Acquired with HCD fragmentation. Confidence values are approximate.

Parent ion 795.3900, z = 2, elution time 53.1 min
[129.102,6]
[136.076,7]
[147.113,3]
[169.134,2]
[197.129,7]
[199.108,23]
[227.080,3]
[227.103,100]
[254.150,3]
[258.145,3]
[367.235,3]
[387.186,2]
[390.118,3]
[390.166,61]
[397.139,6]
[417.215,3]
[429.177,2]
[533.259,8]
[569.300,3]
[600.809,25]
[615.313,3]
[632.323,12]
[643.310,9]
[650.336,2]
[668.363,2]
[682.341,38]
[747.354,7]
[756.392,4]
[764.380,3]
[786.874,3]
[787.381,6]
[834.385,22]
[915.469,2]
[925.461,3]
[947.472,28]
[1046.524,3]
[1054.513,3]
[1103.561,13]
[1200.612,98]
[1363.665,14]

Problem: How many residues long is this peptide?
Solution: It has 14 residues.

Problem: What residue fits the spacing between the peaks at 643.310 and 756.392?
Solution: A difference of 113.082 is observed; it matches leucine or isoleucine (L/I), residue mass 113.084.

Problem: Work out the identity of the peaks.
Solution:
| m/z | ion |
|---|---|
| 147.113 | y1 |
| 533.259 | y4 |
| 632.323 | y5 |
| 747.354 | y6 |
| 834.385 | y7 |
| 947.472 | y8 |
| 1103.561 | y10 |
| 1200.612 | y11 |
| 600.809 | y11^2 |
| 1363.665 | y12 |
| 682.341 | y12^2 |
| 227.103 | b2 |
| 390.166 | b3 |
| 643.310 | b6 |
| 756.392 | b7 |
| 129.102 | y1-H2O |
| 258.145 | y2-H2O |
| 387.186 | y3-H2O |
| 199.108 | a2 |
| 615.313 | a6 |
| 786.874 | prec-NH3^2 |
| 254.150 | PGV internal |
| 367.235 | PGVL internal |
| 417.215 | YPGV internal |
| 136.076 | imm. Y |

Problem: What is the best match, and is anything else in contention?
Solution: {"PEYPGVLSDVQEEK": "99%"}

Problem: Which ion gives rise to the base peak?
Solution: At m/z 227.103 the ion is b2, which denotes the first 2 residues (PE), charge 1+.

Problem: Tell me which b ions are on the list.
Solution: b2, b3, b6 and b7.

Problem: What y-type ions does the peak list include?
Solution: y1, y4, y5, y6, y7, y8, y10, y11 and y12.